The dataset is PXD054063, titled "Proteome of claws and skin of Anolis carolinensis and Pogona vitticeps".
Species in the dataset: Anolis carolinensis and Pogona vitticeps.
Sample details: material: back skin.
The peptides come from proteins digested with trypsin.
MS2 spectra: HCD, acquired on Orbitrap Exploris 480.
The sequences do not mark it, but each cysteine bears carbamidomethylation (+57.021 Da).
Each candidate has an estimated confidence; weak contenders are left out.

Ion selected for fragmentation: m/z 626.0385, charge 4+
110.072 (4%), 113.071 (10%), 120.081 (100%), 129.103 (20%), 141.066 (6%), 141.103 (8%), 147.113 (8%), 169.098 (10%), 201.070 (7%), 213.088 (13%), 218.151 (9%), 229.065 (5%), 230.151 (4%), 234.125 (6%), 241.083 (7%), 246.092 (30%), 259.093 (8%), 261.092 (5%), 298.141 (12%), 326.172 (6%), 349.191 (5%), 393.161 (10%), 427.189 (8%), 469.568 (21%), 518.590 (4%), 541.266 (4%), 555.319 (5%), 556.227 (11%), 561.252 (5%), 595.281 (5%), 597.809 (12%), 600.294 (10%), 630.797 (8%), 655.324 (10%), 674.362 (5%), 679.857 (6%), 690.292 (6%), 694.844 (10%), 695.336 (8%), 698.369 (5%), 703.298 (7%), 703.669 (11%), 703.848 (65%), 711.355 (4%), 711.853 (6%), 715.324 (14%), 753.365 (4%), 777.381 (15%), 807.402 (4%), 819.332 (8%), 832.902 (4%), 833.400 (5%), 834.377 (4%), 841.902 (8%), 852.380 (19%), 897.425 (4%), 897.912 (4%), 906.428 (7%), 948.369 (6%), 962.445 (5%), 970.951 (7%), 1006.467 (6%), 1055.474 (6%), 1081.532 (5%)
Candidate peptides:
1) MNFPAEEEFPDLTKHN[+0.9840]NHMAK (90%)
2) MNFPAEEEFPDLTKHNN[+0.9840]HMAK (5%)
Error: +3.9 ppm | Intensity explained: 86% | Bond coverage: 17 of 20 | Protein: Creatine kinase M-type (CKM, A0A6J0T6F6) | Protein positions: 12-32 | Observed mass: 2500.125 Da | Residues the ladder does not order: M1-N2, T13-K14, N17-H18
Ion assignments (top candidate): immonium H (110.072); immonium F (120.081); y1-H2O (129.103); internal PA-CO (141.103); y1 (147.113); internal PA (169.098); internal PD (213.088); y2 (218.151); b2-NH3 (229.065); internal TK (230.151); internal EE-H2O (241.083); b2 (246.092); internal EE (259.093); internal PAE (298.141); internal PDL (326.172); y3 (349.191); b3 (393.161); y12^3 (469.568); y13^3 (518.590); y9^2 (541.266); internal PDLTK (555.319); internal PAEEE (556.227); b5 (561.252); y10^2 (597.809); y5 (600.294); y11^2 (655.324); b6 (690.292); y12-H2O^2 (694.844); y12-NH3^2 (695.336); internal PAEEEF (703.298); y18^3 (703.669); y12^2 (703.848); y6 (715.324); y13^2 (777.381); b7 (819.332); y14-H2O^2 (832.902); y14-NH3^2 (833.400); precursor^3 (834.377); y14^2 (841.902); y7 (852.380); y15-H2O^2 (897.425); y15-NH3^2 (897.912); y15^2 (906.428); b8 (948.369); y16-NH3^2 (962.445); y16^2 (970.951); y17^2 (1006.467); y9 (1081.532)